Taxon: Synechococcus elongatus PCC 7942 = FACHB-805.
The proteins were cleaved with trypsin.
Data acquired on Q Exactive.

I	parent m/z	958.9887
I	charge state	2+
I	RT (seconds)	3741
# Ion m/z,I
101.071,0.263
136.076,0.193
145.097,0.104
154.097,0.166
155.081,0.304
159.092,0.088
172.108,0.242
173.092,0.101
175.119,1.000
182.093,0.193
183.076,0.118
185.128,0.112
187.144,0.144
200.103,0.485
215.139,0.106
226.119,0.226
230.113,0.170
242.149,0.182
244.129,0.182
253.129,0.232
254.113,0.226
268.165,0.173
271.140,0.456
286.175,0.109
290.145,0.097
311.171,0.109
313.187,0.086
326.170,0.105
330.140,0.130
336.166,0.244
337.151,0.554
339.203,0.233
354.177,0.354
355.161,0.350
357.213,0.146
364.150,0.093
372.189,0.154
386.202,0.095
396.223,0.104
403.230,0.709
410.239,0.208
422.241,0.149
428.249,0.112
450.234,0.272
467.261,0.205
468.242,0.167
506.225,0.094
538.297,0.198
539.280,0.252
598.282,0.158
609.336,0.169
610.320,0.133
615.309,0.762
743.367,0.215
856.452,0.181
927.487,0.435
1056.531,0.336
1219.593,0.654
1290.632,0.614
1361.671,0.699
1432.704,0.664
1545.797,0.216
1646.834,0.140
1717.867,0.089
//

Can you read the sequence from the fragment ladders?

A neutral mass of 1915.963 Da follows from the precursor at m/z 958.9887 with charge 2+.

y fragments, read from the C-terminus, starting with one water and one proton (19.018):
y1 175.119: +156.101 = R
y2 290.145: +115.026 = D
y3 403.230: +113.085 = L/I
y5 615.309: +212.079 = a gap, perhaps D + P
y6 743.367: +128.058 = Q
y7 856.452: +113.085 = L/I
y8 927.487: +71.035 = A
y9 1056.531: +129.044 = E
y10 1219.593: +163.062 = Y
y11 1290.632: +71.039 = A
y12 1361.671: +71.039 = A
y13 1432.704: +71.033 = A
y14 1545.797: +113.093 = L/I
y15 1646.834: +101.037 = T
y16 1717.867: +71.033 = A
Whole peptide (MH+) minus the last y ion: 199.10 = a gap, perhaps A + Q

b series read N-terminus first; origin at a proton (1.007):
b2 200.103: +199.096 = a gap, perhaps A + Q
b3 271.140: +71.037 = A
b4 372.189: +101.049 = T

Putting the steps together: [gap 199.096]ATLAAAYEALQ[gap 212.079]LDR. This is not a full sequence. Leu and Ile weigh the same, so both are written L.

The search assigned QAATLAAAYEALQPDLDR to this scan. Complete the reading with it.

QA accounts for the 199.096 gap (calc. 199.096).
PD accounts for the 212.079 gap (calc. 212.080).
Calculated mass 1915.964 Da; observed 1915.963 Da.

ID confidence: firm, 99%
Fragment assignments:
101.071 a1
136.076 immonium Y
145.097 internal-AT-CO
155.081 internal-AT-H2O
172.108 a2
173.092 internal-AT
175.119 y1
182.093 b2-H2O
183.076 b2-NH3
185.128 internal-LA
187.144 internal-TL-CO
200.103 b2
215.139 internal-TL
226.119 internal-QP
242.149 internal-LQ
244.129 internal-AAT
253.129 b3-H2O
254.113 b3-NH3
268.165 internal-ATL-H2O
271.140 b3
286.175 internal-ATL
290.145 y2
313.187 internal-ALQ
326.170 internal-PDL
339.203 internal-LQP
354.177 b4-H2O
355.161 b4-NH3
357.213 internal-AATL
364.150 internal-AYE
372.189 b4
386.202 y3-NH3
403.230 y3
410.239 internal-ALQP
467.261 b5-H2O
468.242 b5-NH3
538.297 b6-H2O
539.280 b6-NH3
598.282 y5-NH3
609.336 b7-H2O
610.320 b7-NH3
615.309 y5
743.367 y6
856.452 y7
927.487 y8
1056.531 y9
1219.593 y10
1290.632 y11
1361.671 y12
1432.704 y13
1545.797 y14
1646.834 y15
1717.867 y16